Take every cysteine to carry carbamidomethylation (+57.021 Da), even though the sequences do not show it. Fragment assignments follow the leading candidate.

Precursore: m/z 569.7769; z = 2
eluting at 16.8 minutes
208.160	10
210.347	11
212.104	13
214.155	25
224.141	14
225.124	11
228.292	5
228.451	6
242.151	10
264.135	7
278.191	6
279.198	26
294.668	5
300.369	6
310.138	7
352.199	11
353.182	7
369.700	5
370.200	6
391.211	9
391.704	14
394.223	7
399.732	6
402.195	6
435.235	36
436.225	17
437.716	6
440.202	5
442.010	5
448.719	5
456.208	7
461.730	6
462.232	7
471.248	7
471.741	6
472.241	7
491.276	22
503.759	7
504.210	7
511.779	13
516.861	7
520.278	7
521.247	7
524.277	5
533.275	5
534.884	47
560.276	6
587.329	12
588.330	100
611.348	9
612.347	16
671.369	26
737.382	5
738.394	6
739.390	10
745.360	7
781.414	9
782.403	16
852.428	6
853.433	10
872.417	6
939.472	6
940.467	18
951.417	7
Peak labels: 208.160 is y2 +GK[+4.0251], 279.198 is y3 +A, 394.223 is y4 +D, 491.276 is y5 +P, 588.330 is y6 +P, 294.668 is y6²⁺, 242.151 is b2 +QI, 671.369 is y7-H3PO4, 440.202 is y8-H2O²⁺, 224.141 is b2-H2O, 225.124 is b2-NH3, 352.199 is b3-H2O, 353.182 is b3-NH3, 214.155 is a2, 310.138 is int(PPD)
Best candidate: QIQT[+79.9663]PPDAGK[+4.0251]
Estimated confidence: 0.99
Modifications: phosphorylation on T4 and a SILAC label on K10; Error: +2.0 ppm; Explained intensity: 38%; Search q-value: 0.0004; Source protein: Transcription initiation factor TFIID subunit 3 (TAF3, Q5VWG9); Residues: 361-370; Protein's organism: Homo sapiens; Precursor neutral mass: 1137.539 Da; Residues whose order the peaks leave open: Q1-I2, Q3-T4, G9-K10

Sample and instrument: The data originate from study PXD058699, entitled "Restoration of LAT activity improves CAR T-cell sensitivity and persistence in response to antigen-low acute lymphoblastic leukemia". The sample originates from Homo sapiens. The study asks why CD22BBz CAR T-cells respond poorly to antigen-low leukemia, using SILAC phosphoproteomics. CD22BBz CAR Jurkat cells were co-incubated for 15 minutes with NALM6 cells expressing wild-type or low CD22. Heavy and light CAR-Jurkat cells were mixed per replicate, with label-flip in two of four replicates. Sample conditions: strain: Jurkat (CD22BBz CAR clone) co-incubated with NALM6; material: cells; time: 15 min co-incubation; extract: phosphopeptides (TiO2 and Fe-NTA enrichment); fraction: high pH fraction 6. Enzyme used for proteolysis: trypsin. Instrument: Q Exactive HF-X; fragmentation: HCD.